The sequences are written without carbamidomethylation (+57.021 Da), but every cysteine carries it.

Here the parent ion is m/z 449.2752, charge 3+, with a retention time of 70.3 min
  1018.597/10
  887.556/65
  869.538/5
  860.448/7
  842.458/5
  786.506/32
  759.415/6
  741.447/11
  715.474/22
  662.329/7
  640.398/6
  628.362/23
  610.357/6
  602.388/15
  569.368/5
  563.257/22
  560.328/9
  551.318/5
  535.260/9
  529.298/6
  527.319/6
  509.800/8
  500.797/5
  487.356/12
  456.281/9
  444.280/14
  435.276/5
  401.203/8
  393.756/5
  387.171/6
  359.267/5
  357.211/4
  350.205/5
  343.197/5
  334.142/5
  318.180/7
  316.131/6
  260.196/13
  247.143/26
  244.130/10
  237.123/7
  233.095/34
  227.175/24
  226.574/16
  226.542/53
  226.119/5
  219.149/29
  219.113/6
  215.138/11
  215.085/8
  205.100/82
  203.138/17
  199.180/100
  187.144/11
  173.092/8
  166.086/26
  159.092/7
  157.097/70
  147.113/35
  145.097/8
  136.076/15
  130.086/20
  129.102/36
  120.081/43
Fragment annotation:
y1-H2O: 129.102
y1-NH3: 130.086
y1: 147.113
a2: 199.180
b2: 227.175
y2: 260.196
internal TMT-H2O: 316.131
internal TMT: 334.142
internal DKV: 343.197
internal LDK: 357.211
y3: 359.267
y7^2+: 393.756
internal TALD: 401.203
y8-H2O^2+: 435.276
y8^2+: 444.280
internal LDKV: 456.281
y4: 487.356
y9-H2O^2+: 500.797
y9^2+: 509.800
y10-H2O^2+: 551.318
y10^2+: 560.328
y5: 602.388
y6: 715.474
y7: 786.506
y8-H2O: 869.538
y8: 887.556
y9: 1018.597
Assignment: LLTMTALDKVIK (firm)
PTMs: none
Formula: C61H112N14O17S
Monoisotopic mass: 1344.8051 Da
Intensity explained: 43%
Cleavages seen: 10 of 11
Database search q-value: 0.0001
Protein's organism: Fervidobacterium pennivorans
Precursor neutral mass: 1344.804 Da
Residues the ladder does not order: none

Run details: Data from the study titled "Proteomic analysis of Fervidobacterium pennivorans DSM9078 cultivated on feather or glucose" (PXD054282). The sample analysed here came from Fervidobacterium pennivorans DSM 9078. Sample conditions: strain: DSM 9078; genome: CP003260. Digestion: trypsin. Recorded on Orbitrap Exploris 480.